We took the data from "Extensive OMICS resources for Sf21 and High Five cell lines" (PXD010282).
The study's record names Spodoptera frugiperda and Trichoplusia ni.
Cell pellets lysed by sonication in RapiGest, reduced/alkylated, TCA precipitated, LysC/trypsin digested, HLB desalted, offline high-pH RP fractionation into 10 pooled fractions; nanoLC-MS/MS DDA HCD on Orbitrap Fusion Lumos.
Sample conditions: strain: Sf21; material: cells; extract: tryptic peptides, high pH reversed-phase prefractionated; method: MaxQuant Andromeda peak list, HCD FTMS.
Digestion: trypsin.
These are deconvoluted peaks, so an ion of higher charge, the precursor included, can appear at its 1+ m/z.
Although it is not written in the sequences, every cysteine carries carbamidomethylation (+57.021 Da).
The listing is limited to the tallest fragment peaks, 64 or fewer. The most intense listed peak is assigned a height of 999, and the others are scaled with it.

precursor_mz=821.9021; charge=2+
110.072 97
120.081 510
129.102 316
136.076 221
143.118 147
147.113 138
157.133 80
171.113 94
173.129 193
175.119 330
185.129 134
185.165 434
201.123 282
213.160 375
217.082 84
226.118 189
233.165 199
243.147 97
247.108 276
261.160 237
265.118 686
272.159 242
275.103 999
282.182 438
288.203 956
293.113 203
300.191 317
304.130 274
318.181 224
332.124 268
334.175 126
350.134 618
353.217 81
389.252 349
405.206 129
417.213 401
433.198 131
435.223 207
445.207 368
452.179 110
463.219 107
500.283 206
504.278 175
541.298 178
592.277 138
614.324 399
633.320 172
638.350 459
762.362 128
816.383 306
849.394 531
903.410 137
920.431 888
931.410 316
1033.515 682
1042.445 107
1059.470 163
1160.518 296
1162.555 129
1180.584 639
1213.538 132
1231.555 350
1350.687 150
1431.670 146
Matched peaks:
ion	m/z
b2-18	275.103
y8	920.431
a2	265.118
y9	1033.515
y10	1180.584
b3	350.134
y7	849.394
imm F	120.081
b4-18	445.207
y3	389.252
y1-18	129.102
b3-18	332.124
int(LAS)	272.159
int(LF)	261.160
int(GLF)	318.181
imm Y	136.076
a4	435.223
b2	293.113
int(LF-28)	233.165
y4	504.278
y5	633.320
y12	1350.687
int(GL-28)	143.118
y1	147.113
b5-18	592.277
y8-17	903.410
int(LA)	185.129
y6	762.362
int(YGL)	334.175
b4	463.219
int(NK)	243.147
int(GL)	171.113
int(SE)	217.082
int(LA-28)	157.133
Peptide: EYGLFLASEEDNKK [confident]
Theoretical neutral mass: 1641.7886 Da
Mass error: +0.6 ppm
Explained intensity: 56%
Bond coverage: 11 of 13
Residues whose order the peaks leave open: E1-Y2, N12-K13